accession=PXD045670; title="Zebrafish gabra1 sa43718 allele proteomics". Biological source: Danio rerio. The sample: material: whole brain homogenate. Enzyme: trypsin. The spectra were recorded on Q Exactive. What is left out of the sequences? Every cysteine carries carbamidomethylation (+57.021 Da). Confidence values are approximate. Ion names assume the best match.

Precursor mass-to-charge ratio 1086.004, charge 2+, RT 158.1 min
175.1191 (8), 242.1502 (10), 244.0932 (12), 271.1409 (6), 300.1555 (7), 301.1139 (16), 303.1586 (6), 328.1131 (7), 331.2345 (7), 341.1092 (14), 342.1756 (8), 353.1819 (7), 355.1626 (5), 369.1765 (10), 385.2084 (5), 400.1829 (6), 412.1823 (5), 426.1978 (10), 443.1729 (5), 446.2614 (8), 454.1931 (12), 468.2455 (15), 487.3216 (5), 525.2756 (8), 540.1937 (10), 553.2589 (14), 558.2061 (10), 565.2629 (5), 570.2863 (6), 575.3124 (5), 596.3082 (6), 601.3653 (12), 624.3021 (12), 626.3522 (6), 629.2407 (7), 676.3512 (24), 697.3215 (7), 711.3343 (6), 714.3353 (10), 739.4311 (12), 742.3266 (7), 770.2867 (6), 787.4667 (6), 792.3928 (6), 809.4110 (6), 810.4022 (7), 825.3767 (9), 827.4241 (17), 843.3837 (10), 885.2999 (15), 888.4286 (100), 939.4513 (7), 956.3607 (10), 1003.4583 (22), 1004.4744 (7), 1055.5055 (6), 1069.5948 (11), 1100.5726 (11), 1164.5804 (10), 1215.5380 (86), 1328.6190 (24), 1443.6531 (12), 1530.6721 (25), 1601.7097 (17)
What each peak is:
- y3 +ALK, 331.23
- y4 +D, 446.26
- y5 +E, 575.31
- y6 +T, 676.35
- y8 +PD, 888.43
- y9 +D, 1003.46
- y11 +PD, 1215.54
- y12 +L, 1328.62
- y13 +D, 1443.65
- y14 +S, 1530.67
- y15 +A, 1601.71
- b3 +VGN, 271.14
- b4 +E, 400.18
- b6 +GL, 570.29
- b9 +ASD, 843.38
- b6-17, 553.26
- b7-17, 624.30
- b8-17, 711.33
- b9-18, 825.38
- b10-17, 939.45
- internal-GLA, 242.15
- internal-NE, 244.09
- internal-EGL, 300.16
- internal-GNE, 301.11
- internal-PDD, 328.11
- internal-PDDPD, 540.19
- internal-PDTED, 558.21
- internal-PDTEDA, 629.24
First choice: VGNEGLASDLPDDPDTEDALK
Posterior probability: 99%
Formula: C90H143N23O39 | Bond coverage: 13 of 20 | Source protein: Striatin-3 isoform X1 (strn3, A0A8M2B571)